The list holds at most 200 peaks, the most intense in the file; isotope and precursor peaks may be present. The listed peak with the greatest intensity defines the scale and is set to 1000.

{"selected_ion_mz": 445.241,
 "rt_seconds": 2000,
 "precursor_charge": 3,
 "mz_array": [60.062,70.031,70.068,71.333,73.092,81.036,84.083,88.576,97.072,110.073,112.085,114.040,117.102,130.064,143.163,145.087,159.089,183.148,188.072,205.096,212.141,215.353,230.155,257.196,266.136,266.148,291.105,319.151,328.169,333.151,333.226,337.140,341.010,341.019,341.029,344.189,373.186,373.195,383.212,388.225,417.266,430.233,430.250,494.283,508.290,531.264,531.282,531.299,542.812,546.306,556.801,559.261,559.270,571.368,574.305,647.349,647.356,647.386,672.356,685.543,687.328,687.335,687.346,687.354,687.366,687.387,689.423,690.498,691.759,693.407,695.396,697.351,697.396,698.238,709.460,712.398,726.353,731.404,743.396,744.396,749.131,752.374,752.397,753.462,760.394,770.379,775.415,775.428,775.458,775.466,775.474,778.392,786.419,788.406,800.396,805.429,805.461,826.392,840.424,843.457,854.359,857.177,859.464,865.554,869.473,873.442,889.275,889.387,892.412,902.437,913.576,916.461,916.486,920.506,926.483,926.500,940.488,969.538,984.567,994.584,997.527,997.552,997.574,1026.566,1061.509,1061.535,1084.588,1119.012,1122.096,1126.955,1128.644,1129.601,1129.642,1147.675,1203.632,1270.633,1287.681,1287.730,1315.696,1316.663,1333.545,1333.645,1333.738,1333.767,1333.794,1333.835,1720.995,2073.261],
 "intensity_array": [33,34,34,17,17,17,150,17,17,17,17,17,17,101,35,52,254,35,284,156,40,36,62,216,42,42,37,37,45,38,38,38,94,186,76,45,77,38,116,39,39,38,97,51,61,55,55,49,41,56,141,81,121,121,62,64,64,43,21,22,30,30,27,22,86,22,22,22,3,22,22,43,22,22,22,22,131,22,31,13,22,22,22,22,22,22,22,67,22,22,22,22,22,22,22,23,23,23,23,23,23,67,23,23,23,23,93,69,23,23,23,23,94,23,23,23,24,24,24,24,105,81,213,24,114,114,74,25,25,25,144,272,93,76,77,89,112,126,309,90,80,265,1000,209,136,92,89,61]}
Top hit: RESWKTKVNW (confident)
Chemical formula: C61H92N18O16
Share of listed intensity explained: 17%
Bond coverage: 7 of 9
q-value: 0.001
Protein: Phosphatidylinositol 4,5-bisphosphate 3-kinase catalytic subunit delta isoform (PIK3CD, O00329)
Measured neutral mass: 1332.701 Da
Order taken from the database: R1-S3
Assignments:
112.085,imm(R-NH3)
159.089,imm(W)
205.096,y(1)
344.189,b(5)(2+)
373.186,b(3)
388.225,y(6)(2+)
508.290,b(8)(2+)
531.264,a(4)
546.306,y(4)
556.801,b(9)-NH3(2+)
559.261,b(4)
647.349,y(5)
687.366,b(5)
770.379,b(6)-H2O
775.458,y(6)
788.406,b(6)
916.486,b(7)
997.552,b(8)-H2O
1129.601,b(9)

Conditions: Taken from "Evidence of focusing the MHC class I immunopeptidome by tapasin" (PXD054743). The sample comes from Homo sapiens. Sample conditions: strain: LCL 721.220; material: B-lymphoblast cell line; genotype: HLA-B*44:02 with tapasin; extract: MHC class I immunoaffinity purified peptides, acid eluted; fraction: 6. Undigested sample; no protease applied. Instrument | TripleTOF 5600.